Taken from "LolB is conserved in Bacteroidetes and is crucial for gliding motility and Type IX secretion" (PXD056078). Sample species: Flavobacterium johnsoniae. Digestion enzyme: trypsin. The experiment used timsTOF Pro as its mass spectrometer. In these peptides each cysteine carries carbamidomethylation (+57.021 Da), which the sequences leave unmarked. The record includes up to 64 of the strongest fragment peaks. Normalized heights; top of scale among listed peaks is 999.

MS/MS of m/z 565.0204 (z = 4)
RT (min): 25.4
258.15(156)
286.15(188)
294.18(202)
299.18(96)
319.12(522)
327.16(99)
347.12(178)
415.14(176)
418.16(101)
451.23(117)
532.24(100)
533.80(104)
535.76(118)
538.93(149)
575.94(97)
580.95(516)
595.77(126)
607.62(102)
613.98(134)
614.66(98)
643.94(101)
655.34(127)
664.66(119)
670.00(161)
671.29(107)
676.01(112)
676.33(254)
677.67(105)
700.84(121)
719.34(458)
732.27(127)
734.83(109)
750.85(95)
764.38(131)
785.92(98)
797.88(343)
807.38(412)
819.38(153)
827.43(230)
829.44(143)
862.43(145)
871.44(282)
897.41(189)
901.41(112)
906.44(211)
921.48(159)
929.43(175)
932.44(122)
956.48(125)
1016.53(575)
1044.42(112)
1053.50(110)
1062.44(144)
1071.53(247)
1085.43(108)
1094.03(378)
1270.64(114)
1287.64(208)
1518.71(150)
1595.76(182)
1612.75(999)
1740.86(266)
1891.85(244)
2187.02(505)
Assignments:
y2	294.18
b3	418.16
y8^2+	535.76
y14^3+	580.95
y15^3+	613.98
y16^3+	676.01
y11^2+	700.84
y13-H2O^2+	797.88
y6	827.43
y14-NH3^2+	862.43
y7	956.48
y8-NH3	1053.50
y13-NH3	1595.76
y13	1612.75
y14	1740.86
Likeliest peptide: ACWVKPDDSKNEEFKEFK - 99%
Modifications: only the fixed ones; Molecular formula: C101H149N25O32S; Theoretical neutral mass: 2256.0521 Da; Precursor mass error: +0.2 ppm; Share of listed intensity explained: 29%; Cleavages seen: 9 of 17; Protein: Peptide chain release factor 3 (prfC, A0A1M6S857); Protein positions: 469-486; Stretches of unproven order: A1-C2, P6-D7, D8-K10, E13-E16, F17-K18